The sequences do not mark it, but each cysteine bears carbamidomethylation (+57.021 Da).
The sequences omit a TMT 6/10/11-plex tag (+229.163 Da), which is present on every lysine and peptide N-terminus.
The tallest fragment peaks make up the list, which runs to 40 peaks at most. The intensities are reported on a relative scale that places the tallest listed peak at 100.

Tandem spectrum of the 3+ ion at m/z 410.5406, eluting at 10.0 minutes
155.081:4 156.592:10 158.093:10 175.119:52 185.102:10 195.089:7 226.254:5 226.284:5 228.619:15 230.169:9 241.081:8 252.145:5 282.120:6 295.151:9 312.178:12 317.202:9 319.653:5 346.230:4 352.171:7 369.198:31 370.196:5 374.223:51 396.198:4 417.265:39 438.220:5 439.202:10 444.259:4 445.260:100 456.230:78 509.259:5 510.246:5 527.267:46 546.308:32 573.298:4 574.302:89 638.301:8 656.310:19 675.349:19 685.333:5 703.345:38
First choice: SGAEEASGHR
Probability: 99%
Formula: C46[13C]4H81N16[15N]O19
Precursor error: +0.0 ppm
Matched intensity: 95%
Cleavages seen: 9 of 9
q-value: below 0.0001
Organism: Homo sapiens
Order not fixed by the main ion series: none
Explained peaks: 175.119: y1 | 312.178: y2 | 156.592: y2^2+ | 369.198: y3 | 185.102: y3^2+ | 456.230: y4 | 228.619: y4^2+ | 527.267: y5 | 656.310: y6 | 317.202: b1 | 374.223: b2 | 445.260: b3 | 574.302: b4 | 703.345: b5 | 158.093: y1-NH3 | 295.151: y2-NH3 | 352.171: y3-NH3 | 438.220: y4-H2O | 439.202: y4-NH3 | 509.259: y5-H2O | 510.246: y5-NH3 | 638.301: y6-H2O | 319.653: y6-H2O^2+ | 685.333: b5-H2O | 346.230: a2 | 417.265: a3 | 546.308: a4 | 675.349: a5 | 195.089: int(GH) | 282.120: int(SGH) | 230.169: whole tag

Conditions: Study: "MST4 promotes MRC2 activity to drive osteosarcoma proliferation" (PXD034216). Taxonomy: Homo sapiens. Sample conditions: strain: SaOS-2; material: osteosarcoma cells; tmt mix: MST4 overexpression and empty vector control, three replicates each. Enzyme: trypsin. MS/MS on Orbitrap Fusion, fragmentation by HCD.